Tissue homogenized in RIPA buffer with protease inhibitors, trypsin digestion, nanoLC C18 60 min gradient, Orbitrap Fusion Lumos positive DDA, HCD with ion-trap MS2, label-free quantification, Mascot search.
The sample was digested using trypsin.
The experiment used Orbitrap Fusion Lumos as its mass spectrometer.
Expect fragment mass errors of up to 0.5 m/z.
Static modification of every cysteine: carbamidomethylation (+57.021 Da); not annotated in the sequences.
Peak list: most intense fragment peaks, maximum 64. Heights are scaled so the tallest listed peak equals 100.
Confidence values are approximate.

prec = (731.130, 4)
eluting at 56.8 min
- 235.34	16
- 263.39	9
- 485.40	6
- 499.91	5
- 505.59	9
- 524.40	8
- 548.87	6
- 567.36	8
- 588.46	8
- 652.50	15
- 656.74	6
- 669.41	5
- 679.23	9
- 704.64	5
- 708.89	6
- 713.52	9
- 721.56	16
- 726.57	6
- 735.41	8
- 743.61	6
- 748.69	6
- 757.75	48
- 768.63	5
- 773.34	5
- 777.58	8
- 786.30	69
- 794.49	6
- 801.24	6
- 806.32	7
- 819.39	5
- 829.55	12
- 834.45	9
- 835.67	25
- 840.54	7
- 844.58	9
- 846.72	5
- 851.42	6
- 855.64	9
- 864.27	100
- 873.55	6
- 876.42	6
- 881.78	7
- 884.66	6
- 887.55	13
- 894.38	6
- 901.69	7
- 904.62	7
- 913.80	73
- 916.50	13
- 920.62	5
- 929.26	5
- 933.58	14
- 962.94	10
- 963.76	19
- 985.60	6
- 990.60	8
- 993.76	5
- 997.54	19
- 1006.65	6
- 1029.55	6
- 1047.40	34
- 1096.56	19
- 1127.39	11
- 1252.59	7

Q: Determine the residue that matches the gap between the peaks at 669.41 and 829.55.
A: It works out to 160.14, which fits cysteine (C) with carbamidomethylation (residue mass 160.03).

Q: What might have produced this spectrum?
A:
1) YVYDKCPAVVGVGPIEQLPDYNRIR - 0.99

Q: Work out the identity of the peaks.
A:
235.34,a2
263.39,b2
505.59,y12(3+)
548.87,b9(2+)
652.50,y10(2+) or b5-NH3
669.41,b5
721.56,y5
757.75,y12(2+)
786.30,y13(2+)
829.55,b6
835.67,y14(2+)
864.27,y15(2+)
887.55,y23(3+)
904.62,y16-H2O(2+)
913.80,y16(2+)
916.50,y7-NH3 or b24(3+)
933.58,y7
962.94,y17(2+)
997.54,b8
1047.40,y19(2+)
1096.56,b9
1127.39,y20(2+)
1252.59,b11

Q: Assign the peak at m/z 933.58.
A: The identity of the m/z 933.58 peak is y7: the last 7 residues (PDYNRIR), charge 1+.

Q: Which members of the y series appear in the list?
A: y5, y7, y12, y13, y14, y15, y16, y17, y19, y20 and y23.

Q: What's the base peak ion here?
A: m/z: 864.27 | Ion: y15(2+) | Description: the last 15 residues (GVGPIEQLPDYNRIR), charge 2+

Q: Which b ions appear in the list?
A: b2, b5, b6, b8, b9 and b11.